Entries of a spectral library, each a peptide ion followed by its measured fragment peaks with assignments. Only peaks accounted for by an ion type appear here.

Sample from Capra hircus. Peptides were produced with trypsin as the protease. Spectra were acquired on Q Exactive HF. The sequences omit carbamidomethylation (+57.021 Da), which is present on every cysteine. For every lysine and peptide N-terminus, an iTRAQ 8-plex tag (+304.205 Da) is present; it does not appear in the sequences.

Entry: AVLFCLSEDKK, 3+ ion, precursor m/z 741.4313
  133.043 239 <imm(C(cam))>
  348.248 101 <a1>
  376.245 1000 <b1>
  421.190 71 <internal-LFC>
  442.306 152 <y2 2+>
  447.320 173 <a2>
  451.315 235 <y1>
  475.314 716 <b2>
  560.404 63 <a3>
  588.398 565 <b3>
  735.467 250 <b4>
  744.422 40 <y7 2+>
  867.505 44 <a5>
  883.605 89 <y2>
  895.498 144 <b5>
  998.651 41 <y3>
  1008.588 45 <b6>
  1214.717 75 <y5>
  1339.680 89 <b9>
  1487.846 49 <y7>
Posterior probability: 99%